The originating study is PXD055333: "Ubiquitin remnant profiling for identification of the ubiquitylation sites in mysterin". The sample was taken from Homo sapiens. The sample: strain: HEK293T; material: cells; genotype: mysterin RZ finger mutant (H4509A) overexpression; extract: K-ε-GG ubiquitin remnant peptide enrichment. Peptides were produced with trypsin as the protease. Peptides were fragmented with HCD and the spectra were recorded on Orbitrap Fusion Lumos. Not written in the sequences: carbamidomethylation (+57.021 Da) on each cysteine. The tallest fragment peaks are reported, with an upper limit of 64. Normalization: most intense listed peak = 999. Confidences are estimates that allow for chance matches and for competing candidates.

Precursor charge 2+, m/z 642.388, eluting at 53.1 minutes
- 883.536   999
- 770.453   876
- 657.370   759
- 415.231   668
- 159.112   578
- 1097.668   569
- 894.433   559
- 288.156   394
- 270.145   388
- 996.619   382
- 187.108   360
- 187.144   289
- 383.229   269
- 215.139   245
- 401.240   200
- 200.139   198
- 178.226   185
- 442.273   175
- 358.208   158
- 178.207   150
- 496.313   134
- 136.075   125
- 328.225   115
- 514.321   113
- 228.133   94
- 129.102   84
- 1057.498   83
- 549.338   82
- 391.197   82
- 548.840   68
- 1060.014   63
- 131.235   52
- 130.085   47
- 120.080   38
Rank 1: SVTLLIK[GG]GPNK [high]
PTMs: a diglycine remnant of ubiquitin on K7; Formula: C57H102N16O17; Calculated mass: 1282.7609 Da; Explained intensity: 82%; Bond coverage: 7 of 10; Observed mass: 1282.761 Da
Annotation: 129.102 y1-H2O, 130.085 y1-NH3, 159.112 a2, 187.108 b2, 187.144 internal TL-CO, 215.139 internal TL, 270.145 b3-H2O, 288.156 b3, 328.225 internal TLL, 358.208 y3, 383.229 b4-H2O, 401.240 b4, 415.231 y4, 442.273 y7^2, 496.313 b5-H2O, 514.321 b5, 549.338 y9^2, 657.370 y5, 770.453 y6, 883.536 y7, 996.619 y8, 1097.668 y9